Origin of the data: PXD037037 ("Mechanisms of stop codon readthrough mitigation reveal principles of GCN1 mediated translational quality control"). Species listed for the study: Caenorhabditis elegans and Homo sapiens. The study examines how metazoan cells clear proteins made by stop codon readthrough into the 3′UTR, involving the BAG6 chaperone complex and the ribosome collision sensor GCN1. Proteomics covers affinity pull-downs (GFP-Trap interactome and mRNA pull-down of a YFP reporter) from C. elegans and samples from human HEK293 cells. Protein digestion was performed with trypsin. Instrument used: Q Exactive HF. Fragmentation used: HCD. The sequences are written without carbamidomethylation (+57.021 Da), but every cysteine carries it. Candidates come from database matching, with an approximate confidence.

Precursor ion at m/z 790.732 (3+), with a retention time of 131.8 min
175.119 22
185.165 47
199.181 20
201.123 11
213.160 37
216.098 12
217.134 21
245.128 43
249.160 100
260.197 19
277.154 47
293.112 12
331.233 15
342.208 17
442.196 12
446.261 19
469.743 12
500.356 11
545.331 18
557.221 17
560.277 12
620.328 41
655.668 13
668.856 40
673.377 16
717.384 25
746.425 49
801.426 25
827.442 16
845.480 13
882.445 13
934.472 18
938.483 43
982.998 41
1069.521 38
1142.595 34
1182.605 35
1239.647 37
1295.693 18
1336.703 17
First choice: IYEPSQEDLLLMHQLQQER
Certainty: very high, 99%
Mods: none
Bonds covered: 10 of 18
Source protein: TMEM (Human TransMEMbrane protein) homolog (tmem-39, O01870)
Residues: 459-477
Species: Caenorhabditis elegans
Order not shown by the fragments: I1-Y2, S5-L9, Q14-L15, Q16-E18
Matched peaks:
175.119 22 y1
185.165 47 ?
199.181 20 ?
201.123 11 ?
213.160 37 ?
216.098 12 internal SQ
217.134 21 ?
245.128 43 ?
249.160 100 a2
260.197 19 ?
277.154 47 b2
293.112 12 internal YE
331.233 15 ?
342.208 17 ?
442.196 12 internal EPSQ
446.261 19 ?
469.743 12 y7 2+
500.356 11 ?
545.331 18 ?
557.221 17 internal PSQED
560.277 12 y4
620.328 41 ?
655.668 13 y16 3+
668.856 40 ?
673.377 16 ?
717.384 25 ?
746.425 49 ?
801.426 25 y6
827.442 16 ?
845.480 13 ?
882.445 13 y14-NH3 2+
934.472 18 y15 2+
938.483 43 y7
982.998 41 y16 2+
1069.521 38 y8
1142.595 34 ?
1182.605 35 y9
1239.647 37 ?
1295.693 18 y10
1336.703 17 ?